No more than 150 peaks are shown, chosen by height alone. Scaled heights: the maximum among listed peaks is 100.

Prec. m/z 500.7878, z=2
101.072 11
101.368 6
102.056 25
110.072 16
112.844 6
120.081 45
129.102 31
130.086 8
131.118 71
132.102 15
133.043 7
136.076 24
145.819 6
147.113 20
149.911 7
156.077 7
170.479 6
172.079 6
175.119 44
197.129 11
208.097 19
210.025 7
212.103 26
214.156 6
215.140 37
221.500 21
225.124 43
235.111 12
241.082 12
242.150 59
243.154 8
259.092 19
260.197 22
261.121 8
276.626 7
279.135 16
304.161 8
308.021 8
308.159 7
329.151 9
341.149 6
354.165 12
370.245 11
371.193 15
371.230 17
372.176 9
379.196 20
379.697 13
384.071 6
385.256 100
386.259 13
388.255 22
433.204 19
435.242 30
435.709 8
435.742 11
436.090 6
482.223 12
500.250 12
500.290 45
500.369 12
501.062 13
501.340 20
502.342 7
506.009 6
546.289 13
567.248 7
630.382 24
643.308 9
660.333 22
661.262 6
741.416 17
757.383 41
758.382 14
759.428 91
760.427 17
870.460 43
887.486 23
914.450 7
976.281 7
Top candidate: LQEEIQLK (prob. 0.99)
Error: +1.0 ppm | Share of listed intensity explained: 39% | Cleavages seen: 6 of 7 | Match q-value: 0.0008 | Protein: Desmin (DES, P17661) | Residues: 194-201 | Neutral mass: 999.561 Da | Order taken from the database: E4-I5
Matched peaks: 101.072 (imm Q) | 102.056 (imm E) | 129.102 (y1-H2O) | 130.086 (y1-NH3) | 147.113 (y1) | 214.156 (a2) | 225.124 (b2-NH3) | 242.150 (b2) | 243.154 (b2 iso1) | 260.197 (y2) | 354.165 (b3-NH3) | 370.245 (y3-H2O) | 371.193 (b3) | 371.230 (y3-NH3) | 372.176 (internal EEI) | 388.255 (y3) | 435.242 (y7-H2O(2+)) | 435.742 (y7-H2O(2+) iso1) | 482.223 (b4-H2O) | 630.382 (y5) | 741.416 (y6-H2O) | 759.428 (y6) | 760.427 (y6 iso1) | 870.460 (y7-NH3) | 887.486 (y7)

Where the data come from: Origin (species): Homo sapiens. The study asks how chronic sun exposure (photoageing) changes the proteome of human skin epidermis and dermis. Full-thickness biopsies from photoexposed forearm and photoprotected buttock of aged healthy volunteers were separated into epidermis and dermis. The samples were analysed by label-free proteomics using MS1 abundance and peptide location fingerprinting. The digestion used trypsin. The mass spectrometer used for acquisition was Q Exactive.